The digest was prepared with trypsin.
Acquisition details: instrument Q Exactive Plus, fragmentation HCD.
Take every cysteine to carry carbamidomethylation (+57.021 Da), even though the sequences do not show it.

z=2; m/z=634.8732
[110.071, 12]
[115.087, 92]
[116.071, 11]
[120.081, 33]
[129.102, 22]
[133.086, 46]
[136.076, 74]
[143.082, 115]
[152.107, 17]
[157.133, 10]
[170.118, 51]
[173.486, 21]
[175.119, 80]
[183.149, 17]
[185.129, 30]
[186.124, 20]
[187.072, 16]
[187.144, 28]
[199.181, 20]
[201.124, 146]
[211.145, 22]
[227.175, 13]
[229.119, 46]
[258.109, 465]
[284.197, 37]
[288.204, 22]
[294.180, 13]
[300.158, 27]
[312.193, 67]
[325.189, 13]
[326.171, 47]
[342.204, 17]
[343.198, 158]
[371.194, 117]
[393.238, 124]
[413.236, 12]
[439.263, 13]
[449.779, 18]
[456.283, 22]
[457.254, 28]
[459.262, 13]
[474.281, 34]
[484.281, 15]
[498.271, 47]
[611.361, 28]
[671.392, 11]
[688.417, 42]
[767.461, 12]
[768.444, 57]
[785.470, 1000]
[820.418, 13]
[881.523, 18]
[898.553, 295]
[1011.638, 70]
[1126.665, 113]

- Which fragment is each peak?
  * 785.470 = y5
* 258.109 = b3
* 898.553 = y6
* 343.198 = a4
* 201.124 = internal-DI-CO
* 393.238 = y5^2+
* 371.194 = b4
* 143.082 = b2
* 1126.665 = y8
* 115.087 = a2
* 175.119 = y1
* 1011.638 = y7
* 312.193 = internal-PK(+86.04)
* 768.444 = y5-NH3
* 498.271 = internal-PK(+86.04)W
* 229.119 = internal-DI
* 688.417 = y4
* 284.197 = internal-PK(+86.04)-CO
* 474.281 = y3
* 611.361 = internal-LPK(+86.04)W
* 457.254 = y3-NH3
* 300.158 = internal-ADI
* 456.283 = a5
* 288.204 = y2
* 211.145 = internal-LP
* 199.181 = internal-IL-CO
* 449.779 = y6^2+
* 881.523 = y6-NH3
* 342.204 = internal-DIL
* 183.149 = internal-LP-CO
* 187.072 = internal-AD
* 484.281 = b5
* 227.175 = internal-IL
* 671.392 = y4-NH3

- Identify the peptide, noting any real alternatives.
  1) AADILPK(+86.04)WLR, 90%

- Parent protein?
  Heat shock protein 75 kDa, mitochondrial (Trap1, Q9CQN1), residues 378 to 387.

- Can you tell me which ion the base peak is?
  The m/z 785.470 peak is y5, meaning the last 5 residues (PKWLR), charge 1+.

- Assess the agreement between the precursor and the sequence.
  That is an error of +2.4 ppm, since the calculated m/z is 634.8717.